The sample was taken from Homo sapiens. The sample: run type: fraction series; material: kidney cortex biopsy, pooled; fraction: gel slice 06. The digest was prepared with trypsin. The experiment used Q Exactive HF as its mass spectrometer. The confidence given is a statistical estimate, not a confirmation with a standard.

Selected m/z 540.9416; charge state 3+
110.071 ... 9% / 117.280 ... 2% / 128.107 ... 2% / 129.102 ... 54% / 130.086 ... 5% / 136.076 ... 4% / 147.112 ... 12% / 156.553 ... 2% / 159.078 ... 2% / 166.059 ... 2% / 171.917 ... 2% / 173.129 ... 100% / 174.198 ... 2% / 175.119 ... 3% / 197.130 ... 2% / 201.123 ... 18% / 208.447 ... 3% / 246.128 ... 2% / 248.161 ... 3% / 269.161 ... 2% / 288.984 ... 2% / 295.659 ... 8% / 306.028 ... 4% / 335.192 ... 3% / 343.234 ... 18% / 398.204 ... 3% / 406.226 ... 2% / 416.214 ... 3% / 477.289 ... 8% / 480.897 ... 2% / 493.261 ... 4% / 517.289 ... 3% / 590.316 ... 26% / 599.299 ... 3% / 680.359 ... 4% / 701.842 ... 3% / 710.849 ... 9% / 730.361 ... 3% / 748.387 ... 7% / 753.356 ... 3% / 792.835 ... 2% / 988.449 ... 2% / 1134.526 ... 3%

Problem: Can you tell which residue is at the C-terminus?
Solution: That is lysine (K).

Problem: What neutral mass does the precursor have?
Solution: The calculation (m/z − 1.00728) × 3 returns 1619.803 Da.

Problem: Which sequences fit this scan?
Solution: SIGTKEQEGTPSASTK (confidence 0.99)

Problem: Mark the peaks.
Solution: y1-H2O+ (129.102); y1-NH3+ (130.086); y1+ (147.112); int(GT) (159.078); a2+ (173.129); b2+ (201.123); y2+ (248.161); y6++ (295.659); y3+ (335.192); y4+ (406.226); int(GTKE) (416.214); y5+ (493.261); y6+ (590.316); b6-NH3+ (599.299); y14-H2O++ (701.842); y14++ (710.849); y8-H2O+ (730.361); y8+ (748.387); y10-NH3+ (988.449); y11+ (1134.526)

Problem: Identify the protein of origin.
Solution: Caskin-2 (CASKIN2, Q8WXE0), residues 1165 to 1180.